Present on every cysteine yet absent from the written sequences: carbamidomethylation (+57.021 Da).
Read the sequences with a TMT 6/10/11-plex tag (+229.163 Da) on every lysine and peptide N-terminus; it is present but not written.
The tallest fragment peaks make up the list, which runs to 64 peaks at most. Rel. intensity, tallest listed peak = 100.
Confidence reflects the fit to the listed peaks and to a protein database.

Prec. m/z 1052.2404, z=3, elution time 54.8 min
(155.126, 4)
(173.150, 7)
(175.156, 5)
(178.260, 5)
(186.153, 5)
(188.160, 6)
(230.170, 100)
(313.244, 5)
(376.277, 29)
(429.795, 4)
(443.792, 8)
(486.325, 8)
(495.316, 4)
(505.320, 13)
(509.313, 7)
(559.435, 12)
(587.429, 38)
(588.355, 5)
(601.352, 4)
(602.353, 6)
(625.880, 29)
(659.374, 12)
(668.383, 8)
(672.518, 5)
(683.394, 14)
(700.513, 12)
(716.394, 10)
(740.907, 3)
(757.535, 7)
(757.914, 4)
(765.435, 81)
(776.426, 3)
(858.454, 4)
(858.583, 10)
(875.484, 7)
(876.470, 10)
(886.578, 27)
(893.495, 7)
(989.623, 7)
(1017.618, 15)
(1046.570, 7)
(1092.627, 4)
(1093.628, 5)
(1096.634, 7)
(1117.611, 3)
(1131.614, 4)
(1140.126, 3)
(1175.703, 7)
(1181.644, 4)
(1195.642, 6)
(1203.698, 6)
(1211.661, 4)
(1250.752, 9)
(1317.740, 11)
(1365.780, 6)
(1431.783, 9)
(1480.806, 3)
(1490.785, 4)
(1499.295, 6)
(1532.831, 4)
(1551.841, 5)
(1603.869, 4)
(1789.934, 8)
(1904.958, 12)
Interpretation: KLGEMWNNTAADDKQPYEK (prob. 99%)
Mods: only the fixed ones
Formula: C129[13C]16H228N30[15N]4O41S
Theoretical neutral mass: 3153.6940 Da
Error: +1.7 ppm
Cleavages seen: 18 of 18
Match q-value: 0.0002
Neutral mass: 3153.699 Da
Fragment assignments: whole tag at 230.17, y4 at 765.44, b1 at 587.43, y6(2+) at 625.88, y1 at 376.28, b4 at 886.58, b5 at 1017.62, y7(2+) at 683.39, y2 at 505.32, a1 at 559.44, b13 at 1904.96, b2 at 700.51, b7(2+) at 659.37, b7 at 1317.74, a4 at 858.58, b8(2+) at 716.39, y5-17 at 876.47, y6 at 1250.75, b8 at 1431.78, b12 at 1789.93, internal KQ at 486.33, b4(2+) at 443.79, y3 at 668.38, y5-18 at 875.48, a5 at 989.62, y5 at 893.50, b5(2+) at 509.31, a6 at 1175.70, precursor-17(3+) at 1046.57, b3 at 757.54, y7 at 1365.78, b15(2+) at 1195.64, b6 at 1203.70, b6(2+) at 602.35, a2 at 672.52, y9 at 1551.84, b14(2+) at 1131.61, b10 at 1603.87, internal DKQ at 601.35, b9 at 1532.83, b9-18(2+) at 757.91, y9(2+) at 776.43, y8 at 1480.81, y8(2+) at 740.91

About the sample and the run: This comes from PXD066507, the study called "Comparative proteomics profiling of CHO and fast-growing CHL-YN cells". In terms of species, the sample is from Cricetulus griseus. Conditions of this sample: tmt channels: CHO-K1-IgG cells, CHL-YN-IgG cells, lung tissue (triplicates); fraction: 12. The enzyme used for digestion was trypsin. The spectra come from Orbitrap Fusion Lumos, and fragmentation was by HCD.